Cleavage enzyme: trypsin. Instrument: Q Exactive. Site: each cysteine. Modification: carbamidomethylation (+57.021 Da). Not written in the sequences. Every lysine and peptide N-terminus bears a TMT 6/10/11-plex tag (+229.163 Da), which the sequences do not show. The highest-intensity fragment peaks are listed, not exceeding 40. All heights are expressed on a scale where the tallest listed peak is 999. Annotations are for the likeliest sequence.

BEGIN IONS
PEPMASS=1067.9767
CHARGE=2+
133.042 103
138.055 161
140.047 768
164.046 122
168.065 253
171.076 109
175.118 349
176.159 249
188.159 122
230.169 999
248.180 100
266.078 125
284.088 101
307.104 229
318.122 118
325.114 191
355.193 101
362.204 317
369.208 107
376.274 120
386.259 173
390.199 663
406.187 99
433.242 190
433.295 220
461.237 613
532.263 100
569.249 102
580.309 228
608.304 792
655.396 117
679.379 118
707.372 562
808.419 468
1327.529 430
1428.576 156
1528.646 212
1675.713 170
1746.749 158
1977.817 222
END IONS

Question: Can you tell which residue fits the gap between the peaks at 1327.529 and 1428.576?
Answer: Delta = 101.047; match: threonine (T) (residue mass 101.048).

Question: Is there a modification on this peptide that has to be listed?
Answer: Modifications to report: none.

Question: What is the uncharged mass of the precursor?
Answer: The value is 2133.939 Da, the product of (m/z − 1.00728) and 2.

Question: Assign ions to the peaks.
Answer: 230.169: whole tag, 608.304: b3, 390.199: b1, 461.237: b2, 707.372: b4, 808.419: b5, 1327.529: y10, 175.118: y1, 362.204: a1, 580.309: a3, 433.242: a2, 1428.576: y11, 679.379: a4, 318.122: y2-NH3, 133.042: imm C(cam), 569.249: y4, 406.187: y3

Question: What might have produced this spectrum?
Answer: CAFVTPCCNNIYACR (confidence 99%)

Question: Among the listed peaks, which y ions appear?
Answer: y1, y3, y4, y10 and y11.

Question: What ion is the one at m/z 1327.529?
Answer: mz=1327.529; ion=y10; description=the last 10 residues (PCCNNIYACR), charge 1+